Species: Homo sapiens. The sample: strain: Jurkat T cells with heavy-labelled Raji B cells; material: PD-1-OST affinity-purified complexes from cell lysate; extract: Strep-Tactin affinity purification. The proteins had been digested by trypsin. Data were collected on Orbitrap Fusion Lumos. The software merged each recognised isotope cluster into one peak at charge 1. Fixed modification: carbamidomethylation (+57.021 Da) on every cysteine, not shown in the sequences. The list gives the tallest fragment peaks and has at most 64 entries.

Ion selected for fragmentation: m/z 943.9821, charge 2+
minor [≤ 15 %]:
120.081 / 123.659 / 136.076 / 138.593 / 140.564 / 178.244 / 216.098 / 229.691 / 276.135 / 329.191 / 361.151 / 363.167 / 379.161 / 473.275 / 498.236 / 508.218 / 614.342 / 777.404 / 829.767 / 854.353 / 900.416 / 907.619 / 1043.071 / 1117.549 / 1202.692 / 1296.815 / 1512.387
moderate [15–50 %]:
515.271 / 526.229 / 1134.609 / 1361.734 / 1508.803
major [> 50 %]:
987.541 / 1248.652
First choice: YSQFINFPIYVWSSK[+8.0142]
ID confidence: 99%
Modified residues: a heavy SILAC label on K15
Molecular formula: C87[13C]6H127N17[15N]2O23
Monoisotopic mass: 1885.9494 Da
Precursor mass error: +0.1 ppm
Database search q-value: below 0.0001
From protein: Endoplasmin (HSP90B1, P14625)
Residues: 271-285
Neutral mass: 1885.950 Da
Residues the ladder does not order: Y1-Q3, P8-I9, S13-K15
Fragment matches: 329.191 (y(3)) | 515.271 (y(4)) | 614.342 (y(5)) | 777.404 (y(6)) | 987.541 (y(8)) | 1134.609 (y(9)) | 1248.652 (y(10)) | 1361.734 (y(11)) | 1508.803 (y(12)) | 379.161 (b(3)) | 526.229 (b(4)) | 361.151 (b(3)-18) | 508.218 (b(4)-18) | 498.236 (a(4)) | 216.098 (int SQ) | 276.135 (int QF) | 363.167 (int SQF) | 473.275 (int PIYV) | 120.081 (immonium F) | 136.076 (immonium Y)